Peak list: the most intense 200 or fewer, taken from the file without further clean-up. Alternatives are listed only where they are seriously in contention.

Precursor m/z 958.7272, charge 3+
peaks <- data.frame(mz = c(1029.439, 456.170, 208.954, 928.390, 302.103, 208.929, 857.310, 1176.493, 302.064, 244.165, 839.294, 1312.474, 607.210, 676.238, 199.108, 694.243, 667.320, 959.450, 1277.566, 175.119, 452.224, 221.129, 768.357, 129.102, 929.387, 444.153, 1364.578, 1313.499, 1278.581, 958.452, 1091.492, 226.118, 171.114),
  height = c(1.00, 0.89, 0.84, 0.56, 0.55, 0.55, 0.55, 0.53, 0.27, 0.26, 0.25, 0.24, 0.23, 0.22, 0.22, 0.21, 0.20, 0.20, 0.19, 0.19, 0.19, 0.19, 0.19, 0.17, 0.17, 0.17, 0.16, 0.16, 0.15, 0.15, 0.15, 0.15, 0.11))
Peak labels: 171.114: int PT-CO, 175.119: y1, 199.108: int PT, 226.118: int PQ, 444.153: b4, 452.224: y3, 456.170: int PQDD, 607.210: b5, 667.320: y5, 676.238: b6-H2O, 694.243: b6, 768.357: y6, 839.294: b7-H2O, 857.310: b7, 928.390: y7, 929.387: y7+i, 1029.439: y8, 1176.493: y9, 1277.566: y10, 1312.474: b11, 1364.578: y11
Top hit: C(+57.02)PDAYSYPQDDPTSTFTC(+57.02)TNTNYR, probability 99%
Modifications: carbamidomethylation on C1 and carbamidomethylation on C18
Molecular formula: C121H172N32O46S2
Intensity explained: 64%
Bonds covered: 14 of 23
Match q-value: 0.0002
Residues the ladder does not order: C1-A4, P8-D11, P12-T13, N20-T21, N22-Y23

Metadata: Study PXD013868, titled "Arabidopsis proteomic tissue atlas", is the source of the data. Sample organism: Arabidopsis thaliana. Sample conditions: strain: Columbia-0; genotype: wild type. Digestion was done with trypsin. For these measurements the instrument was Q Exactive HF and fragmentation was done by HCD.